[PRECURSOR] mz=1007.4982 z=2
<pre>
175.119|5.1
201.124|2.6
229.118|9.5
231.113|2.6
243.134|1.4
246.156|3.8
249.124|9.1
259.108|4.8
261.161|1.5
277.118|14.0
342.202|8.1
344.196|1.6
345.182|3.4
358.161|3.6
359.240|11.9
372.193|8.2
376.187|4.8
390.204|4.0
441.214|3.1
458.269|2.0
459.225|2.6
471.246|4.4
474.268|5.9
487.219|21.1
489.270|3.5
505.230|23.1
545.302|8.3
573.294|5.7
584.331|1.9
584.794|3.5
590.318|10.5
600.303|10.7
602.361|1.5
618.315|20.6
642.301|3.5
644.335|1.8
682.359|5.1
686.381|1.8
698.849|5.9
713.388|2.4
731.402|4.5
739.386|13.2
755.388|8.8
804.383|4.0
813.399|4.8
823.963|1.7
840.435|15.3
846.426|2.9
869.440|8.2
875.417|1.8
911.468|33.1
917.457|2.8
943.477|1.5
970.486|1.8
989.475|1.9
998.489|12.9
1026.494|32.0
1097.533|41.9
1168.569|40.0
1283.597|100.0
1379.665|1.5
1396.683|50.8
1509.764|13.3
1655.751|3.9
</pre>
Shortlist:
#1 EFLDLIDAADATGHADIAR 99%
Precursor mass error: +0.8 ppm
Matched intensity: 92%
Backbone bonds with an ion: 17 of 18
Measured neutral mass: 2012.982 Da
Residues whose order the peaks leave open: E1-F2
Fragment matches:
y1 175.119
int(LD-CO) 201.124
int(LD) 229.118
y2 246.156
a2 249.124
b2-H2O 259.108
int(FL) 261.161
b2 277.118
int(LDL) 342.202
y3 359.240
b3-H2O 372.193
int(FLD) 376.187
b3 390.204
y4 474.268
b4-H2O 487.219
int(FLDL) 489.270
b4 505.230
y5 545.302
y12 2+ 584.794
a5 590.318
b5-H2O 600.303
b5 618.315
y13 2+ 642.301
y6 682.359
y14 2+ 698.849
b6-H2O 713.388
b6 731.402
y7 739.386
y15 2+ 755.388
y16-NH3 2+ 804.383
y8 840.435
b7 846.426
y17 2+ 869.440
y9 911.468
b8 917.457
b9-H2O 970.486
precursor-H2O 2+ 998.489
y10 1026.494
y11 1097.533
y12 1168.569
y13 1283.597
y14-NH3 1379.665
y14 1396.683
y15 1509.764
b16 1655.751

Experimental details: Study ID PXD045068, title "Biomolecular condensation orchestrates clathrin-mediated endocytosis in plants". The sample is from Arabidopsis thaliana. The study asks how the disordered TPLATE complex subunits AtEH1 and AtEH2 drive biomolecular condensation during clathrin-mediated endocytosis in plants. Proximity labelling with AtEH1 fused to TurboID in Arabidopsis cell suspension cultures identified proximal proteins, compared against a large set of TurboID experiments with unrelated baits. PSB-D Arabidopsis cell suspension cultures expressing AtEH1-linker-TurboID; biotinylated proteins streptavidin-enriched and digested; LC-MS/MS on Q Exactive; Mascot search; enrichment scored against unrelated-bait TurboID datasets. Sample conditions: strain: PSB-D; material: cell suspension culture. The proteins had been digested by trypsin. Mass spectrometer: Q Exactive.